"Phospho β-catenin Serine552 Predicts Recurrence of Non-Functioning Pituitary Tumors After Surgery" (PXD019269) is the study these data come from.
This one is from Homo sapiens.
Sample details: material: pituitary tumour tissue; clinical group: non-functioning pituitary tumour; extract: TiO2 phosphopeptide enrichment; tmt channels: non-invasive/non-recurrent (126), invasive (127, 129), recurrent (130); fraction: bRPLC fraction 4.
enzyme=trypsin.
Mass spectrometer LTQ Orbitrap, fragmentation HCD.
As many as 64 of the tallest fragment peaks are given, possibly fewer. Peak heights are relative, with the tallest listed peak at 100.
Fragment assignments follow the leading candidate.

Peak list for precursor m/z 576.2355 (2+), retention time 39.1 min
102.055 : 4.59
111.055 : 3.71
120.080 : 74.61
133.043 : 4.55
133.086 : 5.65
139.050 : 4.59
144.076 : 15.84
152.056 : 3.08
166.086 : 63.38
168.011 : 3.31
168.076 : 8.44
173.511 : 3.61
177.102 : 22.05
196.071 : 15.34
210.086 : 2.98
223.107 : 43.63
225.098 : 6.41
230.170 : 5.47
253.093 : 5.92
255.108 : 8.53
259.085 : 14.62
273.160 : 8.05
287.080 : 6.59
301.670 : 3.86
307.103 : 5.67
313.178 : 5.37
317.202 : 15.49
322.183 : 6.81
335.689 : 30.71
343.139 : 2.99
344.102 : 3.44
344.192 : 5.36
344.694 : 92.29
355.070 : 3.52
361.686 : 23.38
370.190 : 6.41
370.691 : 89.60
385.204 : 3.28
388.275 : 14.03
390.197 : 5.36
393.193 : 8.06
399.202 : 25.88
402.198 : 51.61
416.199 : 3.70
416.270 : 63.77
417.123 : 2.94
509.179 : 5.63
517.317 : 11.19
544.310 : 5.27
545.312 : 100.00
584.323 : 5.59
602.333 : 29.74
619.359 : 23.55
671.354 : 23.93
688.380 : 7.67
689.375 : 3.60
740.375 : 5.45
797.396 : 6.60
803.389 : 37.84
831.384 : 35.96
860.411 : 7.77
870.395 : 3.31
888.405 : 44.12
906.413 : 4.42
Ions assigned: 102.055: E immonium, 120.080: F immonium, 133.043: C(cam) immonium, 166.086: y1, 223.107: y2, 230.170: cleaved tag, 317.202: b1, 388.275: a2, 416.270: b2, 509.179: y5-H3PO4, 517.317: a3, 545.312: b3, 584.323: b4-H2O, 602.333: b4, 671.354: b5-H3PO4, 831.384: b6-H3PO4, 888.405: b7-H3PO4
Suggested sequence: [+229.1629]-SVEGS[+79.9663]C[+57.0215]GF
Estimated confidence: 0.99
Modifications: a TMT 6/10/11-plex tag on the N-terminus, phosphorylation on S5 and carbamidomethylation on C6
Molecular formula: C42[13C]4H72N10[15N]O19PS
Calculated mass: 1150.4569 Da
Error: -0.4 ppm
Bonds covered: 6 of 7